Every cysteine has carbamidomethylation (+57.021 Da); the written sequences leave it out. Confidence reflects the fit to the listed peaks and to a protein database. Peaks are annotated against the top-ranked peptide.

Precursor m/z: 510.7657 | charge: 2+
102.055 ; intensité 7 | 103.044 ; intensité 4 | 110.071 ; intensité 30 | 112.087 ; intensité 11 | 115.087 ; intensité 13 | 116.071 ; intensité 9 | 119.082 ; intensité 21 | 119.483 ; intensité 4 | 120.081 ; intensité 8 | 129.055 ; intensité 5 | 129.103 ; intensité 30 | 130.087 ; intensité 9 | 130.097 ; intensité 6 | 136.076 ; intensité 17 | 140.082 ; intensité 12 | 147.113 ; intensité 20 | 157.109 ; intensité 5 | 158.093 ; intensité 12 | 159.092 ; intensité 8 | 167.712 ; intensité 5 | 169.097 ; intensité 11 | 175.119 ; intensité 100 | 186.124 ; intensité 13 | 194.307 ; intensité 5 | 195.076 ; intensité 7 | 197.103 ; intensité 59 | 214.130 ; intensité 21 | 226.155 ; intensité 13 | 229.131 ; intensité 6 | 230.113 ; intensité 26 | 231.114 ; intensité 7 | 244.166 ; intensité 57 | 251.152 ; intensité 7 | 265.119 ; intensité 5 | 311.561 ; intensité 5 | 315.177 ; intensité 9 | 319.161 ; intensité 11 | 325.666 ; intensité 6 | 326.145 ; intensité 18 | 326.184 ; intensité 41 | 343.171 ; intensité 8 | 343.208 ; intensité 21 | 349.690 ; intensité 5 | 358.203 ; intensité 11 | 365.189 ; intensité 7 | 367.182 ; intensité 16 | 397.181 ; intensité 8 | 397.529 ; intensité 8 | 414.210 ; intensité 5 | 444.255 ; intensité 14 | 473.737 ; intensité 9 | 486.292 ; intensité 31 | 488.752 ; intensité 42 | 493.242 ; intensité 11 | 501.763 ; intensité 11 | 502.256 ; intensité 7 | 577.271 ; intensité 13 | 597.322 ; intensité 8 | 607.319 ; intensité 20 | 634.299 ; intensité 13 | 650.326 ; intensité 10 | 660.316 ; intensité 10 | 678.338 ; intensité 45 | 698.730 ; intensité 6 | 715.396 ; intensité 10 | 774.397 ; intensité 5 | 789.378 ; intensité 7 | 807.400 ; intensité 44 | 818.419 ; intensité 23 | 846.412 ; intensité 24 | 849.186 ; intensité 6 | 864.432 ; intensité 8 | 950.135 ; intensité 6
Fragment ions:
y1 +R: 175.119
y3 +PA: 343.208
y4 +T: 444.255
y5 +Y: 607.319
y7 +EA: 807.400
b2 +GR: 214.130
b3 +E: 343.171
b4 +A: 414.210
b5 +Y: 577.271
b8 +TPA: 846.412
y1-H2O: 157.109
y1-NH3: 158.093
y2-NH3: 229.131
y3-NH3: 326.184
y8-NH3++: 473.737
b2-NH3: 197.103
b3-NH3: 326.145
b4-NH3: 397.181
b6-H2O: 660.316
a3: 315.177
a8: 818.419
precursor-H2O++: 501.763
precursor-NH3++: 502.256
internal PA: 169.097
internal YT: 265.119
E immonium: 102.055
R-NH3 immonium: 112.087
Y immonium: 136.076
Best hit: GREAYTPAR (0.99)
Modified residues: none
Chemical formula: C43H69N15O14
Error: +2.0 ppm
Intensity explained: 47%
Cleavages seen: 6 of 8
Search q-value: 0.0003
From protein: Fibrinogen beta chain (LOC106590856, A0A1S3QC25)
Position in protein: 46-54
Protein's organism: Salmo salar

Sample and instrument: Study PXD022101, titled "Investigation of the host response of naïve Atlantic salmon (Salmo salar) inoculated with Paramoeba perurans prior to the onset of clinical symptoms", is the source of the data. This sample is of Salmo salar origin. The sample: material: blood serum. Digestion protease: trypsin. For these measurements the instrument was Q Exactive and fragmentation was done by HCD.